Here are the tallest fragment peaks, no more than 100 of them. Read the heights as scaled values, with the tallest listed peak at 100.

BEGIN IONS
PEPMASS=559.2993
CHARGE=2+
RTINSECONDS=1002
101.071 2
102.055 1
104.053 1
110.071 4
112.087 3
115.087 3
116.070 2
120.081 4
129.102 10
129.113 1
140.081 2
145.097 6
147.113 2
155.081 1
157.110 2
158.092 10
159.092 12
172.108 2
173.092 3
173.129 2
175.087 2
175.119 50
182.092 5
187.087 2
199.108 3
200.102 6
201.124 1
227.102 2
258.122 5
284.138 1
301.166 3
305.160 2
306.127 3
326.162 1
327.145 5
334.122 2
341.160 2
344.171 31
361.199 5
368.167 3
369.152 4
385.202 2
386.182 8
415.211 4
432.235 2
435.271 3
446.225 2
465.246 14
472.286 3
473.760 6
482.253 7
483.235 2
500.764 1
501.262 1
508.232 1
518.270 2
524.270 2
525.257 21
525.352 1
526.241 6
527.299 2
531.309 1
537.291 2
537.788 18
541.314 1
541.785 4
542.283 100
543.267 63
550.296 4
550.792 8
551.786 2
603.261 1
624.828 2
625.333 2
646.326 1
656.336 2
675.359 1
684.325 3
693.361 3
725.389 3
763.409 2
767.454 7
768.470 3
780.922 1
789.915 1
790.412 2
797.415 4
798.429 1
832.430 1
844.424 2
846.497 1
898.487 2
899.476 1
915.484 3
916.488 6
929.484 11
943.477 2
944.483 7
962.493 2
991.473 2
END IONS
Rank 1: WM(+15.99)GVRPTVR [highly likely]
Mods: oxidation on M2
Precursor error: -2.0 ppm
Matched intensity: 20%
Precursor neutral mass: 1116.584 Da
Residues the ladder does not order: W1-M2, G3-R5, P6-V8
Labelled peaks:
mz,ion
104.05,immonium M
112.09,immonium R-NH3
129.11,immonium R
157.11,y1-H2O+
158.09,y1-NH3+
159.09,immonium W
175.12,y1+
306.13,a2+
327.15,b3-CH4SO+
334.12,b2+
472.29,y4+
527.30,p-CH4SO++
550.30,p-H2O++
550.79,p-NH3++
767.45,y7-NH3+
915.48,a8+
943.48,b8+

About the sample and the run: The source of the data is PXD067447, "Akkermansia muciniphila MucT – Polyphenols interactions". Sample from Akkermansia muciniphila ATCC BAA-835. Sample conditions: strain: MucT (ATCC BAA-835); material: cells; medium: basal medium; treatment: vehicle control; time: 12 h. Digest: trypsin. Fragmentation: HCD; instrument: Orbitrap Exploris 480.